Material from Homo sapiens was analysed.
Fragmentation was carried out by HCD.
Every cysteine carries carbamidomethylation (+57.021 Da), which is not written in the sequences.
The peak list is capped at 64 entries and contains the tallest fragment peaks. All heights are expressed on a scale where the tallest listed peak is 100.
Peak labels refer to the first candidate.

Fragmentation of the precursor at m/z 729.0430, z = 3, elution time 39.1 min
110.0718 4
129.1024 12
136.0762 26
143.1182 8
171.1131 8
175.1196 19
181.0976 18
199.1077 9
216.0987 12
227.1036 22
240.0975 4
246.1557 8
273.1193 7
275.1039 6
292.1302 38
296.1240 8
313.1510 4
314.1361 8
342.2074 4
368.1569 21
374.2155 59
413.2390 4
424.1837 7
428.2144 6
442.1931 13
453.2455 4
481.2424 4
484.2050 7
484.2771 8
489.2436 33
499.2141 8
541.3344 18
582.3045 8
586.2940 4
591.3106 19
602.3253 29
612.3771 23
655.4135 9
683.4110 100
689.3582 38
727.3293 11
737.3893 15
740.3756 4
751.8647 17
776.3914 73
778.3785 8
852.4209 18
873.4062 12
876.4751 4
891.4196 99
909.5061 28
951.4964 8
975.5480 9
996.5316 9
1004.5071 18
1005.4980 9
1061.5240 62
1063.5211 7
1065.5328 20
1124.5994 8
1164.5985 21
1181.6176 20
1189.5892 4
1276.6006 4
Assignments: 143.1182 [internal-VA-CO] | 171.1131 [internal-VA] | 175.1196 [y1+] | 199.1077 [internal-PE-CO] | 216.0987 [internal-SQ] | 227.1036 [internal-PE] | 246.1557 [y2+] | 273.1193 [internal-SQG] | 296.1240 [internal-PES-H2O] | 314.1361 [internal-PES] | 342.2074 [b7++] | 374.2155 [y4+] | 413.2390 [internal-ALEV] | 442.1931 [internal-PESQ] | 489.2436 [y5+] | 499.2141 [internal-PESQG] | 541.3344 [b5+] | 582.3045 [b12-H2O++] | 586.2940 [y12-H2O++] | 591.3106 [b12++] | 602.3253 [y6+] | 612.3771 [b6+] | 655.4135 [a7+] | 683.4110 [b7+] | 689.3582 [y7+] | 740.3756 [b15-NH3++] | 751.8647 [y15++] | 776.3914 [y8+] | 778.3785 [y16-H2O++] | 873.4062 [y9-H2O+] | 891.4196 [y9+] | 909.5061 [b9+] | 996.5316 [b10+] | 1004.5071 [y10+] | 1061.5240 [y11+] | 1124.5994 [b11+] | 1164.5985 [b12-NH3+] | 1181.6176 [b12+] | 1189.5892 [y12+] | 1276.6006 [y13+]
Proposed sequence: KALEVAAPESQGLDSSLDGAAR
Certainty: secure
Formula: C91H153N27O35
Explained intensity: 76%
Backbone bonds with an ion: 15 of 21
Source protein: Transcription factor Sp6 (SP6, Q3SY56)
Organism: Homo sapiens
Residues whose order the peaks leave open: K1-V5, P8-E9, G19-A20